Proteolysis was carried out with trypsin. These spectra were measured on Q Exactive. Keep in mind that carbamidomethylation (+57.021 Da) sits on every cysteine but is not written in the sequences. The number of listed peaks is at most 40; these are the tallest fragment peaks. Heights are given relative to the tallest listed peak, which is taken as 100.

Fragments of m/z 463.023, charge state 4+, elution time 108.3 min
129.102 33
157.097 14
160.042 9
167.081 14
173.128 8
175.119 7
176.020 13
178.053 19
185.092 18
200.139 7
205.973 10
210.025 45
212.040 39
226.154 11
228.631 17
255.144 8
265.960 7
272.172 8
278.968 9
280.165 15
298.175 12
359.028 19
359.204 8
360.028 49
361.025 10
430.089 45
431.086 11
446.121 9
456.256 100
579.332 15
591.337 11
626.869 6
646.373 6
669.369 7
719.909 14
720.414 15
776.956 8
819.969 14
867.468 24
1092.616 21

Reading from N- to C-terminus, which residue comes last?
R, that is, arginine.

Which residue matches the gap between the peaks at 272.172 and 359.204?
Delta = 87.032; match: serine (S) (residue mass 87.032).

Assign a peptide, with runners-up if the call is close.
IPSLFAKPKPTNVPSPR, near certain

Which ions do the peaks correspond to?
175.119 (y1 +R), 272.172 (y2 +P), 359.204 (y3 +S), 456.256 (y4 +P), 228.631 (y4(2+)), 669.369 (y6 +NV), 867.468 (y8 +PT), 1092.616 (y10 +PK), 646.373 (y12(2+) +AK), 719.909 (y13(2+) +F), 819.969 (y15(2+) +SL), 579.332 (y16(3+) +P), 298.175 (b3 +IPS), 255.144 (y2-NH3), 280.165 (b3-H2O), 720.414 (y13(2+)+i)